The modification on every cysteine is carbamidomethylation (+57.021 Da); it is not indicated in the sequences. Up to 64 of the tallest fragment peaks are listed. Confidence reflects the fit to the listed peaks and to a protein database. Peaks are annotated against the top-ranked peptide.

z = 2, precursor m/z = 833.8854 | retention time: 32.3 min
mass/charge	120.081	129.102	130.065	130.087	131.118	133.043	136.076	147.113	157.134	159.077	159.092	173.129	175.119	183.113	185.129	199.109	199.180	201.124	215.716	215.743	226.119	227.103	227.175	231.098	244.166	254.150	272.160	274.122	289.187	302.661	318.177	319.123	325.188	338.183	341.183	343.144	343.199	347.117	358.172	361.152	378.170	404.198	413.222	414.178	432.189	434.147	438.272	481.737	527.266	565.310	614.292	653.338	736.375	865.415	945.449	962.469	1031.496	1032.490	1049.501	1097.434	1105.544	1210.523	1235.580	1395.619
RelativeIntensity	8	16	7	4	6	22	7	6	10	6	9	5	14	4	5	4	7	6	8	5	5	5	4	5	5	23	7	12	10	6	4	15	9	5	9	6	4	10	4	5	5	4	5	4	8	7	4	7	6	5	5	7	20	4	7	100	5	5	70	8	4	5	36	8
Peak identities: 175.119 is y1+ | 338.183 is y2+ | 565.310 is y5+ | 736.375 is y7+ | 865.415 is y8+ | 962.469 is y9+ | 481.737 is y9++ | 1049.501 is y10+ | 1235.580 is y11+ | 1395.619 is y12+ | 159.077 is b2+ | 272.160 is b3+ | 432.189 is b4+ | 945.449 is y9-NH3+ | 1031.496 is y10-H2O+ | 254.150 is b3-H2O+ | 414.178 is b4-H2O+ | 244.166 is a3+ | 404.198 is a4+ | 173.129 is SL-CO internal | 183.113 is SL-H2O internal | 199.109 is PE-CO internal | 201.124 is SL internal | 227.103 is PE internal | 274.122 is LC internal | 319.123 is CW-CO internal | 343.144 is SLC-H2O internal | 347.117 is CW internal | 361.152 is SLC internal | 434.147 is CWS internal | 133.043 is immonium C(cam) | 136.076 is immonium Y | 159.092 is immonium W
Best hit: ASLCWSPEGNGGLYR
Reliability: 0.99
Other contenders: none
PTMs: only the fixed ones | Elemental formula: C72H107N21O23S | Mass error: -0.4 ppm | Matched intensity: 70% | Cleavages seen: 10 of 14 | From protein: UDP-N-acetylglucosamine diphosphorylase (EmuJ_000774100, A0A068Y6L6) | Protein positions: 213-227 | Organism: Echinococcus multilocularis | Order not fixed by the main ion series: A1-S2, G9-N10, G11-L13

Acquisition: Organism: Echinococcus multilocularis. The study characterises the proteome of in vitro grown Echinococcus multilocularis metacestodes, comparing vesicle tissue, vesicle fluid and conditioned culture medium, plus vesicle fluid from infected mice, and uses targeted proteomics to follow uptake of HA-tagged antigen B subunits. Sample conditions: material: metacestode vesicle tissue; method: nanoLC C18, Q Exactive, data-dependent label-free. For digestion, trypsin was used. The fragments were produced by HCD.